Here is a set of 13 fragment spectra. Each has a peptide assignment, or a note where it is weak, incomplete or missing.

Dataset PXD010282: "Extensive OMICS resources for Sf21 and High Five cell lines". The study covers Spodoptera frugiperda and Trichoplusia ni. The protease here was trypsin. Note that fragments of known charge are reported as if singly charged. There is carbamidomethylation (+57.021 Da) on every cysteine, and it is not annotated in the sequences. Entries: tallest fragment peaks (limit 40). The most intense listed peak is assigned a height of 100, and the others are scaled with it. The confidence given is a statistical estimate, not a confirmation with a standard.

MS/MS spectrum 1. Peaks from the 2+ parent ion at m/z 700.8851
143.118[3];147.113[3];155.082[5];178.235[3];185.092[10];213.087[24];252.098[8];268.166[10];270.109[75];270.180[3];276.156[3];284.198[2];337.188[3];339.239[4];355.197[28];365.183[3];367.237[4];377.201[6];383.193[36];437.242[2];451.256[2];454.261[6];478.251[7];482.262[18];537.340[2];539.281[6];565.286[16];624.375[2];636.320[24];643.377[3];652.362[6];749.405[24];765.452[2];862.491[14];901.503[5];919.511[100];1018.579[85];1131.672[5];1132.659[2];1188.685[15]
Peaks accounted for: [(147.113, "y1 +K"), (276.156, "y2 +E"), (377.201, "y3 +T"), (478.251, "y4 +T"), (565.286, "y5 +S"), (636.320, "y6 +A"), (749.405, "y7 +L"), (862.491, "y8 +L"), (919.511, "y9 +G"), (1018.579, "y10 +V"), (1131.672, "y11 +L"), (1188.685, "y12 +G"), (643.377, "y13^2 +P"), (213.087, "b2 +DP"), (270.109, "b3 +G"), (383.193, "b4 +L"), (482.262, "b5 +V"), (539.281, "b6 +G"), (652.362, "b7 +L"), (765.452, "b8 +L"), (901.503, "y9-H2O"), (451.256, "y9-H2O^2"), (252.098, "b3-H2O"), (365.183, "b4-H2O"), (185.092, "a2"), (355.197, "a4"), (624.375, "a7"), (155.082, "int. PG"), (268.166, "int. PGL"), (270.180, "int. GLV"), (284.198, "int. GLL"), (367.237, "int. PGLV"), (537.340, "int. PGLVGL")]
Assignment: DPGLVGLLASTTEK
Posterior probability: 99%
Competing matches: none in contention

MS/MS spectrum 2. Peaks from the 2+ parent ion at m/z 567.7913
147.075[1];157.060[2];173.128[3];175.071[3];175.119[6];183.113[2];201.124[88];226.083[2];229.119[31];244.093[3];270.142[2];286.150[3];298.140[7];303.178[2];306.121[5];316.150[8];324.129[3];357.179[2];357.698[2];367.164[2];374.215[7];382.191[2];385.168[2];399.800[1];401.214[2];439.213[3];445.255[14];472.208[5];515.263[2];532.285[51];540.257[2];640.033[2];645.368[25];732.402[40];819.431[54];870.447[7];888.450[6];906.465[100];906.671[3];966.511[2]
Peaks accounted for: [(175.119, "y1 +R"), (303.178, "y2 +Q"), (374.215, "y3 +A"), (445.255, "y4 +A"), (532.285, "y5 +S"), (645.368, "y6 +L"), (732.402, "y7 +S"), (819.431, "y8 +S"), (906.465, "y9 +S"), (229.119, "b2 +DL"), (316.150, "b3 +S"), (286.150, "y2-NH3"), (515.263, "y5-NH3"), (357.698, "y7-H2O^2"), (401.214, "y8-H2O^2"), (888.450, "y9-H2O"), (298.140, "b3-H2O"), (385.168, "b4-H2O"), (472.208, "b5-H2O"), (201.124, "a2"), (147.075, "int. SS-CO"), (157.060, "int. SS-H2O"), (175.071, "int. SS")]
Assignment: DLSSSLSAAQR
Posterior probability: 99%
Competing matches: none in contention

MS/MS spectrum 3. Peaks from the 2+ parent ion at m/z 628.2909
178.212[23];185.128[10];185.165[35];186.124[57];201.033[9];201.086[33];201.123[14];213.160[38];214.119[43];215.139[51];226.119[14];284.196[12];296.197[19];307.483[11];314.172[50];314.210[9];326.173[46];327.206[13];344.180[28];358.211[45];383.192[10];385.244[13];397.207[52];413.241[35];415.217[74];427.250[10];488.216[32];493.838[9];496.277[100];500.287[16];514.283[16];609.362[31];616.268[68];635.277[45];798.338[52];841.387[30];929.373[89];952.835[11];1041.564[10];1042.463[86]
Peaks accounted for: [(635.277, "y6"), (798.338, "y7 +Y"), (929.373, "y8 +M"), (1042.463, "y9 +I"), (214.119, "b2 +NV"), (327.206, "b3 +I"), (186.124, "a2")]
Assignment: NVIMYSNDSGR
Posterior probability: 90%
Competing matches: none in contention

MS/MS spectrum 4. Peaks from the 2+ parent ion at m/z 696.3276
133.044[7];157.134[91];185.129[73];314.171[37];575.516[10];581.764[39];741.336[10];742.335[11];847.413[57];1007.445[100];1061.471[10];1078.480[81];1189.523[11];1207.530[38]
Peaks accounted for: [(847.413, "y8"), (1007.445, "y9 +C"), (1078.480, "y10 +A"), (1207.530, "y11 +E"), (185.129, "b2 +AL"), (314.171, "b3 +E"), (1061.471, "y10-NH3"), (1189.523, "y11-H2O"), (157.134, "a2"), (133.044, "C(cam) immonium")]
Assignment: ALEACGDENLATK
Posterior probability: 90%
Competing matches: none in contention

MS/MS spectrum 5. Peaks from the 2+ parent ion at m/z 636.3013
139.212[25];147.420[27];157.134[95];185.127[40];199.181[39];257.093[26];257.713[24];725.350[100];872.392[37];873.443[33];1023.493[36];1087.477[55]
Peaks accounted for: [(725.350, "y6"), (872.392, "y7 +M(ox)"), (1087.477, "y9 +TN"), (185.127, "b2 +AL"), (157.134, "a2")]
Assignment: ALTNM(ox)SEQFSK
Posterior probability: 90%
Competing matches: none in contention

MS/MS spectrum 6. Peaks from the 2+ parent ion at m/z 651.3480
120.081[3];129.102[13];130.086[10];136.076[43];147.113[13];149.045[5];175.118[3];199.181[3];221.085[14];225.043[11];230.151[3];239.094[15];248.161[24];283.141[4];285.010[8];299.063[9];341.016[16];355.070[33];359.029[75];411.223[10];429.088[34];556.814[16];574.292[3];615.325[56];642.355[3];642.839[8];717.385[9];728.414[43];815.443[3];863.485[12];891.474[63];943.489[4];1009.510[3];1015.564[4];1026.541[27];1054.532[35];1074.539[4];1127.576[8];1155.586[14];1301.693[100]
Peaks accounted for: [(147.113, "y1 +K"), (248.161, "y2 +T"), (411.223, "y3 +Y"), (574.292, "y4 +Y"), (615.325, "b5"), (728.414, "b6 +I"), (891.474, "b7 +Y"), (1054.532, "b8 +Y"), (1155.586, "b9 +T"), (129.102, "y1-H2O"), (130.086, "y1-NH3"), (230.151, "y2-H2O"), (1127.576, "y9-H2O"), (1026.541, "a8"), (642.839, "parent-NH3^2"), (1301.693, "parent"), (120.081, "F immonium"), (136.076, "Y immonium")]
Assignment: RFPVDIYYTK
Posterior probability: 99%
Competing matches: none in contention

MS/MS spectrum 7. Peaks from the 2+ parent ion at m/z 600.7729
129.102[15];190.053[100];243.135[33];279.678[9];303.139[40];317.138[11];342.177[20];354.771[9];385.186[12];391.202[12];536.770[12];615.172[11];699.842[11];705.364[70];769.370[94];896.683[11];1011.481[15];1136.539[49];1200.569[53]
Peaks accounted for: [(391.202, "y3 +PM(ox)K"), (769.370, "y7"), (385.186, "y7^2"), (1011.481, "y9 +LE"), (190.053, "b1 +(ac)-M(ox)"), (303.139, "b2 +L"), (129.102, "y1-H2O"), (705.364, "y7-CH4SO"), (243.135, "int. LE")]
Assignment: (ac)-M(ox)LEPHGSPM(ox)K
Posterior probability: 90%
Competing matches: none in contention

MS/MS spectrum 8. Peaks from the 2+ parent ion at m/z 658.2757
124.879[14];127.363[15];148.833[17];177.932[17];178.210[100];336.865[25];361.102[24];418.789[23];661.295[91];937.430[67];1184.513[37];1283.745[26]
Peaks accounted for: [(661.295, "y5"), (937.430, "y7 +YI"), (1184.513, "y9 +SC"), (361.102, "b3-H2O")]
Assignment: MSCYIQQDDR
Posterior probability: 90%
Competing matches: none in contention

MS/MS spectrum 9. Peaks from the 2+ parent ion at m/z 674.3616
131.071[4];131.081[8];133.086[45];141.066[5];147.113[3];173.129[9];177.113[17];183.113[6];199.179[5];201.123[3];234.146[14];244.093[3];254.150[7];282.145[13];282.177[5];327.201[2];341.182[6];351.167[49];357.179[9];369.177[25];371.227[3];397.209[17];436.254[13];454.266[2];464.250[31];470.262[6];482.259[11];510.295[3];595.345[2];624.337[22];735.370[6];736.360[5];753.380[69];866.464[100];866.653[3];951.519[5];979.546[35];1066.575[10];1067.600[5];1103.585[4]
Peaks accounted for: [(147.113, "y1 +K"), (866.464, "y7"), (254.150, "b3 +VPG"), (482.259, "b5 +VE"), (464.250, "b5-H2O"), (454.266, "a5")]
Assignment: VPGVEYNITDLK
Posterior probability: 70%
Competing matches: none in contention

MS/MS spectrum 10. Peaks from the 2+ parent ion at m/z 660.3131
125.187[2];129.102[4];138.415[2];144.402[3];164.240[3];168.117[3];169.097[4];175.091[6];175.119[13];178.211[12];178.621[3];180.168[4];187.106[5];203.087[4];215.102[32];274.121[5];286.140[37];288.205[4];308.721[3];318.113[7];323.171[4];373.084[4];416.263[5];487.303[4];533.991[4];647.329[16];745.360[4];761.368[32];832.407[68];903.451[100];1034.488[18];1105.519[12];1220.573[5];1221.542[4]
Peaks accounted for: [(175.119, "y1 +R"), (288.205, "y2 +L"), (416.263, "y3 +Q"), (487.303, "y4 +A"), (647.329, "y5 +C"), (761.368, "y6 +N"), (832.407, "y7 +A"), (903.451, "y8 +A"), (1034.488, "y9 +M"), (1105.519, "y10 +A"), (1220.573, "y11 +D"), (215.102, "b2 +VD"), (286.140, "b3 +A"), (187.106, "a2"), (175.091, "int. AM-CO"), (203.087, "int. AM"), (274.121, "int. AMA"), (318.113, "int. DAM")]
Assignment: VDAMAANCAQLR
Posterior probability: 99%
Competing matches: none in contention

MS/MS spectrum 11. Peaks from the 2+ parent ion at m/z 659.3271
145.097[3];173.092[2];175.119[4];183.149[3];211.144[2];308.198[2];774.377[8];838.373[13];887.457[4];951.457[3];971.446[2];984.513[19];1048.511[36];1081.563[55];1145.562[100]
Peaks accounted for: [(175.119, "y1 +R"), (838.373, "y8"), (951.457, "y9 +I"), (1048.511, "y10 +P"), (1145.562, "y11 +P"), (173.092, "b2 +TA"), (774.377, "y8-CH4SO"), (887.457, "y9-CH4SO"), (984.513, "y10-CH4SO"), (1081.563, "y11-CH4SO"), (145.097, "a2"), (183.149, "int. PI-CO"), (211.144, "int. PI"), (308.198, "int. PPI")]
Assignment: TAPPIGGM(ox)ISSDR
Posterior probability: 90%
Competing matches: none in contention

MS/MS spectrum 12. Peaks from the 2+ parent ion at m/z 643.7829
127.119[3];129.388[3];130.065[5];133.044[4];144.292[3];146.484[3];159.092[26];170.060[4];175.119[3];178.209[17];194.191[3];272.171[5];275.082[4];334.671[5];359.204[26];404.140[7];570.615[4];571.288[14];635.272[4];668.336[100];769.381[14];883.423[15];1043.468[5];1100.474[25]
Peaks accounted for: [(175.119, "y1 +R"), (272.171, "y2 +P"), (359.204, "y3 +S"), (571.288, "y5 +PD"), (668.336, "y6 +P"), (334.671, "y6^2"), (769.381, "y7 +T"), (883.423, "y8 +N"), (1043.468, "y9 +C"), (1100.474, "y10 +G"), (404.140, "b3 +WGC"), (635.272, "parent-NH3^2"), (275.082, "int. CN"), (133.044, "C(cam) immonium"), (159.092, "W immonium")]
Assignment: WGCNTPPDSPR
Posterior probability: 99%
Competing matches: none in contention

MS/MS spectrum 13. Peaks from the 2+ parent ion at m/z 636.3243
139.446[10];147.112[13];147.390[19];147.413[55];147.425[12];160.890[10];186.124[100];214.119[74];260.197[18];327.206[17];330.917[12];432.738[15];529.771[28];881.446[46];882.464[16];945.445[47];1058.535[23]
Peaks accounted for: [(147.112, "y1 +K"), (260.197, "y2 +L"), (945.445, "y8"), (1058.535, "y9 +I"), (529.771, "y9^2"), (214.119, "b2 +NV"), (327.206, "b3 +I"), (881.446, "y8-CH4SO"), (186.124, "a2")]
Assignment: NVIAQM(ox)HSDLK
Posterior probability: 90%
Competing matches: none in contention